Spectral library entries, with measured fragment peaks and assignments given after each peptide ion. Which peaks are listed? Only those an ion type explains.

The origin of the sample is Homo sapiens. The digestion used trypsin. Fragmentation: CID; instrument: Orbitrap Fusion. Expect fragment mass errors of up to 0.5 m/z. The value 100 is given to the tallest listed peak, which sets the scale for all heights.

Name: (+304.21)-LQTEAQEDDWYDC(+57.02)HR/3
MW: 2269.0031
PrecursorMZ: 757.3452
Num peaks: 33
418.3 38 b1
424.4 21 b5(2+)
468.9 69 y6(2+)
472.2 55 y3
473.3 13 y3 isotope
526.4 51 y7(2+)
546.3 59 b2
547.3 15 b2 isotope
552.9 33 b7(2+)
583.6 14 y8(2+)
587.3 90 y4
588.3 20 y4 isotope
629.4 22 b3-H2O
647.5 40 b3
750.4 81 y5
776.5 100 b4
777.5 36 b4 isotope
847.6 77 b5
848.6 18 b5 isotope
936.4 50 y6
937.4 13 y6 isotope
975.6 52 b6
976.6 23 b6 isotope
1048.6 41 b14(2+)
1051.5 27 y7
1104.6 18 b7
1166.5 42 y8
1167.6 35 y8 isotope
1219.7 33 b8
1295.5 34 y9
1296.6 21 y9 isotope
1334.7 68 b9
1335.7 40 b9 isotope
Estimated probability: 0.99

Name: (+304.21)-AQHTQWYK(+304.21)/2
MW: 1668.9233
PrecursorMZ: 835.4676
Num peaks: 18
376.4 19 b1
451.3 16 y1
504.2 21 b2
613.5 16 a3
614.5 37 y2
641.2 20 b3
800.4 44 y3
826.6 100 p-H2O(2+)
870.6 11 b5
928.5 25 y4
929.3 8 y4 isotope
1029.6 34 y5
1056.6 18 b6
1057.6 12 b6 isotope
1166.7 15 y6
1167.5 13 y6 isotope
1219.6 24 b7
1294.6 8 y7
Estimated probability: 0.99